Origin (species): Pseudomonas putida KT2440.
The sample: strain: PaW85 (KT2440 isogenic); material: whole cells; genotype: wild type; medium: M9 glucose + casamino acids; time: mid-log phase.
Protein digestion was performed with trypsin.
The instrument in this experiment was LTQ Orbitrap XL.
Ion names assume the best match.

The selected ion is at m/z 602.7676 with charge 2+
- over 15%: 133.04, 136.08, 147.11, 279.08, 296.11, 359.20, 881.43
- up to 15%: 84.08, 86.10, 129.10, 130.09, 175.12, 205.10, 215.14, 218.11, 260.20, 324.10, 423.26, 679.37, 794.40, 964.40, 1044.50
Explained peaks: 147.11 is y1 | 260.20 is y2 | 423.26 is y3 | 679.37 is y5 | 794.40 is y6 | 881.43 is y7 | 1044.50 is y8 | 324.10 is b2 | 129.10 is y1-H2O | 130.09 is y1-NH3 | 133.04 is a1 | 296.11 is a2 | 84.08 is imm. K-NH3 | 86.10 is imm. L/I | 136.08 is imm. Y
Best match: C[Carbamidomethyl]YSDQQYLK
Conf.: near certain
Not ruled out: none
Mods: carbamidomethylation on C1
Calculated mass: 1203.5230 Da
Cleavages seen: 7 of 8
Protein: DNA polymerase III subunit alpha (dnaEA, Q88MG5)
Measured neutral mass: 1203.521 Da
Stretches of unproven order: none